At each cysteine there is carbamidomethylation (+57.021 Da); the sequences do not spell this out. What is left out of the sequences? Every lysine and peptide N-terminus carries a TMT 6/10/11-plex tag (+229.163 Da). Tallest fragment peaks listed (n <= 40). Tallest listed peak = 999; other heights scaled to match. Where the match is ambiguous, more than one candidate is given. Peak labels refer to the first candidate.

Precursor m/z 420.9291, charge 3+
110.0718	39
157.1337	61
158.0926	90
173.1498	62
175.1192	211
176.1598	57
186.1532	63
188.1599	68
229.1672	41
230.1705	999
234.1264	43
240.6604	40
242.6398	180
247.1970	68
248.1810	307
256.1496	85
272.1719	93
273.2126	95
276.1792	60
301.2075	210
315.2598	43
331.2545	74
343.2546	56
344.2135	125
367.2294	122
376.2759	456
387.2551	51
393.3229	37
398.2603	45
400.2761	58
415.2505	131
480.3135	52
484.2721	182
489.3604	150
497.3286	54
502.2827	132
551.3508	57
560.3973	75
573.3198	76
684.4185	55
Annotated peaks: {"376.2759": "y1 +K", "489.3604": "y2 +L", "560.3973": "y3 +A", "344.2135": "b1 +N", "415.2505": "b2 +A", "502.2827": "b3 +S", "573.3198": "b4 +A", "484.2721": "b3-H2O", "387.2551": "a2", "230.1705": "whole tag"}
Proposed sequence: NASAQALK, probability 99%
PTMs: only the fixed ones | Formula: C49[13C]8H99N13[15N]2O16 | Mass error: +4.1 ppm | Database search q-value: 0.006 | Residues whose order the peaks leave open: none

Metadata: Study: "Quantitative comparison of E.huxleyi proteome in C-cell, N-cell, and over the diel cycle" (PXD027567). organism=Emiliania huxleyi. Digestion protease: trypsin. The peptide ions were fragmented by HCD; the mass spectrometer was Q Exactive HF.